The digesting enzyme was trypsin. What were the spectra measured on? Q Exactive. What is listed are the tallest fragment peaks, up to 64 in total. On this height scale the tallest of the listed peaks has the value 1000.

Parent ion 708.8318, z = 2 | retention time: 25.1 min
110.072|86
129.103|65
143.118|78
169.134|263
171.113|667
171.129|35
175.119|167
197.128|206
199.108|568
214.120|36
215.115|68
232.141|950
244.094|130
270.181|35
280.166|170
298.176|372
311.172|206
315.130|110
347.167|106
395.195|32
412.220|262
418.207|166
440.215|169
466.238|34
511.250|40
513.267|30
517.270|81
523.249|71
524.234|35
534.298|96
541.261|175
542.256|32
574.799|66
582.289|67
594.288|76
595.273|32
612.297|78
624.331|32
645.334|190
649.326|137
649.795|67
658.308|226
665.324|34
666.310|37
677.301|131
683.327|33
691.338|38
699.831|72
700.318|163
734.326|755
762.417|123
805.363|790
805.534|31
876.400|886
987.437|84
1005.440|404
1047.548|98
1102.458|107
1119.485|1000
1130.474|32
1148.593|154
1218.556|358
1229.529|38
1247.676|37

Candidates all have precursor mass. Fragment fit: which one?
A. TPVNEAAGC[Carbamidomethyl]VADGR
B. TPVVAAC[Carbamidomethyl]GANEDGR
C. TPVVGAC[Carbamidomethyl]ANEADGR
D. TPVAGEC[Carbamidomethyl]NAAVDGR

Candidate A.

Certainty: 0.99
Peak identities:
* 169.134 = PV-CO internal
* 171.113 = a2
* 175.119 = y1
* 197.128 = PV internal
* 199.108 = b2
* 214.120 = VN internal
* 215.115 = y2-NH3
* 232.141 = y2
* 244.094 = NE internal
* 270.181 = a3
* 280.166 = b3-H2O
* 298.176 = b3
* 311.172 = PVN internal
* 315.130 = NEA internal
* 347.167 = y3
* 395.195 = b4-NH3
* 412.220 = b4
* 418.207 = y4
* 440.215 = PVNE internal
* 511.250 = PVNEA internal
* 513.267 = a5
* 517.270 = y5
* 523.249 = b5-H2O
* 524.234 = b5-NH3
* 541.261 = b5
* 582.289 = PVNEAA internal
* 594.288 = b6-H2O
* 595.273 = b6-NH3
* 612.297 = b6
* 649.795 = y13-NH3^2
* 658.308 = y13^2
* 665.324 = b7-H2O
* 666.310 = b7-NH3
* 677.301 = y6
* 699.831 = parent-H2O^2
* 700.318 = parent-NH3^2
* 734.326 = y7
* 805.363 = y8
* 876.400 = y9
* 987.437 = y10-H2O
* 1005.440 = y10
* 1102.458 = y11-NH3
* 1119.485 = y11
* 1218.556 = y12